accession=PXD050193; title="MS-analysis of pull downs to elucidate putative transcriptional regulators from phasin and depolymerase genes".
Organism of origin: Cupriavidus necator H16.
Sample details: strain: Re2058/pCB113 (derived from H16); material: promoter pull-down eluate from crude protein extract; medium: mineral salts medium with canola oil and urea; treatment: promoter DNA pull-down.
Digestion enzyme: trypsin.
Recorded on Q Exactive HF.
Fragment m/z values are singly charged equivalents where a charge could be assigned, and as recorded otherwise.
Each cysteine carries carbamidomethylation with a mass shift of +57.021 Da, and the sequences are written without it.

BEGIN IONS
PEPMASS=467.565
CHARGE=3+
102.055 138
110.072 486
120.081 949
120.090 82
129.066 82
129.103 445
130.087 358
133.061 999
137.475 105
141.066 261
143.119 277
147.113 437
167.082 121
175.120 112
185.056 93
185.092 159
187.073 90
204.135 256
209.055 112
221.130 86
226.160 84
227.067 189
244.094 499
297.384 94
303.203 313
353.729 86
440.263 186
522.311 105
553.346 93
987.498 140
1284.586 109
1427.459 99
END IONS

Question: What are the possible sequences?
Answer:
- DQVADDGFLHGVK	99%

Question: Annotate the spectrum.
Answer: 147.113 [y1] | 303.203 [y3] | 440.263 [y4] | 553.346 [y5] | 987.498 [y9] | 244.094 [b2] | 129.103 [y1-H2O] | 130.087 [y1-NH3] | 227.067 [b2-NH3] | 187.073 [internal AD] | 110.072 [Imm-H] | 120.081 [Imm-F]

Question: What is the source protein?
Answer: ABC-type transporter, periplasmic component (H16_A0935, Q0KD40), residues 357 to 369.

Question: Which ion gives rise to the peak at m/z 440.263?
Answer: That's y4 at m/z 440.263, in other words the last 4 residues (HGVK), charge 1+.

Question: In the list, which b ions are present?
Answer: b2.